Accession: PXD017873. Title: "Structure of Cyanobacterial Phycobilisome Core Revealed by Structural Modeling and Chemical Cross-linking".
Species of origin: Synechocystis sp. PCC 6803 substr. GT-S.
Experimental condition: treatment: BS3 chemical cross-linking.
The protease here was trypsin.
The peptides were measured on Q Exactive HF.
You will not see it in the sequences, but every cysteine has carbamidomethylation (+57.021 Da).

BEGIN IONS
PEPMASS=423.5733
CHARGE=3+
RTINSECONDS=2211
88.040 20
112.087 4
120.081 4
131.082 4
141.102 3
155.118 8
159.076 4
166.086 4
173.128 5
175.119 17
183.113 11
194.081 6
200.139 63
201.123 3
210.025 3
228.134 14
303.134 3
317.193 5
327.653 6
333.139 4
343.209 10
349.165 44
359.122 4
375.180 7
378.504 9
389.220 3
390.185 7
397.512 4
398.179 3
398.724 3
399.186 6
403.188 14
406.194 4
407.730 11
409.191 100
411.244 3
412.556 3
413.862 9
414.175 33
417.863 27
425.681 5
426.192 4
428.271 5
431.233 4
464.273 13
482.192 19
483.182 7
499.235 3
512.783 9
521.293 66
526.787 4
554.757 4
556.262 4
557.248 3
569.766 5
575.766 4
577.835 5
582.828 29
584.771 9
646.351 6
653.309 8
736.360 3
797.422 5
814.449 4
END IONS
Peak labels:
y1 +R: 175.119
y3 +PR: 428.271
y6^2 +ASV: 343.209
y7 +E: 814.449
y7^2: 407.730
y8^2 +I: 464.273
y9^2 +N: 521.293
y10^2 +I: 577.835
b2 +NI: 228.134
y3-17: 411.244
y7-17: 797.422
y7-18^2: 398.724
y9-17^2: 512.783
a2: 200.139
R-17 immonium: 112.087
Proposed sequence: NINIEASVPRR
P(correct): 0.99
Not ruled out: nothing close
Modifications: none | Calculated monoisotopic mass: 1267.6997 Da | Mass error: -1.3 ppm | Matched intensity: 32% | Bond coverage: 7 of 10 | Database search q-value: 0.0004 | Source protein: Phycobilisome rod-core linker polypeptide CpcG (cpcG, P73093) | Protein positions: 239-249 | Taxon: Synechocystis sp. | Measured neutral mass: 1267.698 Da | Termini: one end was not made by the enzyme | Order taken from the database: A6-V8, P9-R10